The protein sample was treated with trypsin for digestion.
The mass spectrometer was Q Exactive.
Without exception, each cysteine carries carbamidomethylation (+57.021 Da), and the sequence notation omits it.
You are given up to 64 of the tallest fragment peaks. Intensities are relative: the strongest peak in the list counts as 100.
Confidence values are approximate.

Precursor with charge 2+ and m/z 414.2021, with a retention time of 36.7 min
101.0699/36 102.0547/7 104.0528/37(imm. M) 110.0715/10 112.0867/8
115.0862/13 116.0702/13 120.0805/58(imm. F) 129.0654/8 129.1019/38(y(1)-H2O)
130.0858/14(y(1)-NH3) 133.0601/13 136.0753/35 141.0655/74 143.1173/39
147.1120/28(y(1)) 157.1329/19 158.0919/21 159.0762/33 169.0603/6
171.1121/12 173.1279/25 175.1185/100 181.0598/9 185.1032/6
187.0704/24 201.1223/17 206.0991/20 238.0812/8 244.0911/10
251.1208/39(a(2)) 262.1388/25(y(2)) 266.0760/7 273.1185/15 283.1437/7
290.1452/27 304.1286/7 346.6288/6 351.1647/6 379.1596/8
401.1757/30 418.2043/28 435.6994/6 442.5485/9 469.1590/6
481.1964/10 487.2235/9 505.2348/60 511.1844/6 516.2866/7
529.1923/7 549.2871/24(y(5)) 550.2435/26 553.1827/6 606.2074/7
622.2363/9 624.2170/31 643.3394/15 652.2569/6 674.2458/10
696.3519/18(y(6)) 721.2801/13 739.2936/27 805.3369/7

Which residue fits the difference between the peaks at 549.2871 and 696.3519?
Measured gap 147.0648 versus residue mass 147.0684: a match to phenylalanine (F).

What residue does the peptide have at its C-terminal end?
Lysine (K).

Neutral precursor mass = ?
With 1.00728 as the proton mass, (m/z − 1.00728) × 2 = 826.390 Da.

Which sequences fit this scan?
- MFSSLDK - 95%

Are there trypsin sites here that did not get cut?
No missed sites.